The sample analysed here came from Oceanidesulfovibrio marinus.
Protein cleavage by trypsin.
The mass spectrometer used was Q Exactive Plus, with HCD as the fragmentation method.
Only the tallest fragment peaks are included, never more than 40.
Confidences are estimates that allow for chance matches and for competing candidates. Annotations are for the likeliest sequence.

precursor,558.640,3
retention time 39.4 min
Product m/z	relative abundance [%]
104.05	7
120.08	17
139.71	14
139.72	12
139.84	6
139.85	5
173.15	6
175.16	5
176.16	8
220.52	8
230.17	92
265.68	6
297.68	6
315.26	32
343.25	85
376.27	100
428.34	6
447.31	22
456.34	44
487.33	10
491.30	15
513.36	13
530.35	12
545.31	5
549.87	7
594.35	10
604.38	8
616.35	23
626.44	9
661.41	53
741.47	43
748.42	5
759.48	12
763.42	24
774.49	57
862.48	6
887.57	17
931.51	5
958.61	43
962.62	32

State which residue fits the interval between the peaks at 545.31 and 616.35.
The gap equals 71.04 and corresponds to alanine (A), which has a residue mass of 71.04.

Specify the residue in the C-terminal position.
That is lysine (K).

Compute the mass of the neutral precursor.
Taking the proton mass 1.00728 off the m/z and then multiplying by 3 gives 1672.898 Da.

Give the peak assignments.
y1 = 376.27 | y2 = 447.31 | y3 = 594.35 | y3^2+ = 297.68 | b3 = 545.31 | b4 = 616.35 | b5 = 763.42 | b6 = 862.48 | y3-CH4SO = 530.35 | y3-CH4SO^2+ = 265.68 | y5-CH4SO = 748.42 | b7-H2O = 931.51 | Imm-M = 104.05 | Imm-F = 120.08 | intact tag = 230.17

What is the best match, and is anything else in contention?
[+229.1629]-VSEAFVSMM[+15.9949]AK[+229.1629]
Match confidence: 95%

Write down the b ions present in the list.
b3, b4, b5 and b6.